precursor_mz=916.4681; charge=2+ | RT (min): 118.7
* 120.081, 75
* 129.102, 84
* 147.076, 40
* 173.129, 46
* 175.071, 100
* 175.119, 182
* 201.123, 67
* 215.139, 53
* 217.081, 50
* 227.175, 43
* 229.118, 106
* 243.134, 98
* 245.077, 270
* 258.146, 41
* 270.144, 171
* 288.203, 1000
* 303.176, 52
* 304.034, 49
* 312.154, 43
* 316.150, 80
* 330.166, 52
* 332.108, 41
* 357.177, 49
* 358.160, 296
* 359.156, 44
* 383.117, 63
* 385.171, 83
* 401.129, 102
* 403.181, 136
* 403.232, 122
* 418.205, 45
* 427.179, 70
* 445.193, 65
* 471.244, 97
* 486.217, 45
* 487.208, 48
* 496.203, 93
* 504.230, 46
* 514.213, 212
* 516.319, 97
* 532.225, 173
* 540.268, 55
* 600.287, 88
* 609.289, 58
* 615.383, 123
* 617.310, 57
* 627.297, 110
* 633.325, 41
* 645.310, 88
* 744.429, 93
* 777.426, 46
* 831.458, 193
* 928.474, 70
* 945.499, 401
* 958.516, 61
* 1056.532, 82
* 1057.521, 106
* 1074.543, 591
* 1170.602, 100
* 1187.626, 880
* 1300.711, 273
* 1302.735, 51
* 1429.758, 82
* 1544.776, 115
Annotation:
- 175.119: y1
- 288.203: y2
- 403.232: y3
- 516.319: y4
- 615.383: y5
- 744.429: y6
- 831.458: y7
- 945.499: y8
- 1074.543: y9
- 1187.626: y10
- 1300.711: y11
- 1429.758: y12
- 1544.776: y13
- 175.071: b2
- 403.181: b4
- 532.225: b5
- 645.310: b6
- 928.474: y8-17
- 1056.532: y9-18
- 1057.521: y9-17
- 1170.602: y10-17
- 270.144: b3-18
- 385.171: b4-18
- 514.213: b5-18
- 627.297: b6-18
- 147.076: a2
- 504.230: a5
- 617.310: a6
- 173.129: int(SI-28)
- 201.123: int(SI)
- 215.139: int(EI-28)
- 217.081: int(SE)
- 227.175: int(IL)
- 229.118: int(ID)
- 243.134: int(EI)
- 245.077: int(DE)
- 316.150: int(SID)
- 357.177: int(LEN)
- 358.160: int(IDE)
- 445.193: int(SIDE)
- 471.244: int(IDEI)
First choice: SSIDEILENSEVLDLR (very strong, 99%)
Modified residues: none | Formula: C77H130N20O31 | Calculated monoisotopic mass: 1830.9211 Da | Explained intensity: 84% | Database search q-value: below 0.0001 | Taxon: Helicobacter cinaedi | Neutral mass: 1830.922 Da | Residues the ladder does not order: none

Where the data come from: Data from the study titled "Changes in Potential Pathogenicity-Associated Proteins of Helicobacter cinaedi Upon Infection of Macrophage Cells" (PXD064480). The sample under study is from Helicobacter cinaedi CCUG 18818 = ATCC BAA-847. Experimental condition: strain: ATCC BAA-847. Protease used: trypsin. Analysis was carried out on Q Exactive HF.